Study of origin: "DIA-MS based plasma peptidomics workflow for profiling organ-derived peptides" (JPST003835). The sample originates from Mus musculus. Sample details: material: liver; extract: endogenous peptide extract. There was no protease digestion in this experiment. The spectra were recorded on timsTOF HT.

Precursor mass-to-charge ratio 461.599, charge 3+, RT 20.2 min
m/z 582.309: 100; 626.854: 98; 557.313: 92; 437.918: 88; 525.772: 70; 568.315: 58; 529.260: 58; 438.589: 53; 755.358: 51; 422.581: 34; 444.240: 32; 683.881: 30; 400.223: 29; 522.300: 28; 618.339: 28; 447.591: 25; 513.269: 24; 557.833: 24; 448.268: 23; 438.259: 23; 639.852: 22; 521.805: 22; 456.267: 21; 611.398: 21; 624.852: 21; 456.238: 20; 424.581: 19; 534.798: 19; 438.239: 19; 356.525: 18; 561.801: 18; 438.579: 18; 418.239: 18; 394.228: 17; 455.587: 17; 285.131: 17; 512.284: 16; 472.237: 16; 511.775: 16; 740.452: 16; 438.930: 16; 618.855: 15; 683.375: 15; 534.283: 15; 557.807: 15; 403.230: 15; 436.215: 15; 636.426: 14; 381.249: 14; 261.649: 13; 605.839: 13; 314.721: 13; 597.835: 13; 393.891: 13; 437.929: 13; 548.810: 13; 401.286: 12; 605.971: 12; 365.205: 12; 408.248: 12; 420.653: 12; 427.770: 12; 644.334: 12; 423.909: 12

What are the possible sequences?
(+42.01)-ARAMGPERRLLA [99%]

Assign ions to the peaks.
- 314.721: y5 2+
- 427.770: y7 2+
- 456.267: y8 2+
- 521.805: y9 2+
- 557.313: y10 2+
- 472.237: b4
- 529.260: b5
- 755.358: b7
- 456.238: b8 2+
- 534.283: b9 2+
- 611.398: y5-NH3
- 740.452: y6-NH3
- 548.810: y10-NH3 2+
- 626.854: y11-NH3 2+
- 525.772: b9-NH3 2+
- 582.309: b10-NH3 2+
- 444.240: a4
- 455.587: prec-H2O 3+

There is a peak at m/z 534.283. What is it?
Peak at m/z 534.283, assigned b9 2+: the first 9 residues (ARAMGPERR), charge 2+.

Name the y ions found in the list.
y5, y7, y8, y9 and y10.

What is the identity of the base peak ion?
mz=582.309; ion=b10-NH3 2+; description=the first 10 residues (ARAMGPERRL), charge 2+ after loss of ammonia

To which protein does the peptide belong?
60 kDa lysophospholipase (Aspg, A0JNU3), residues 2 to 13.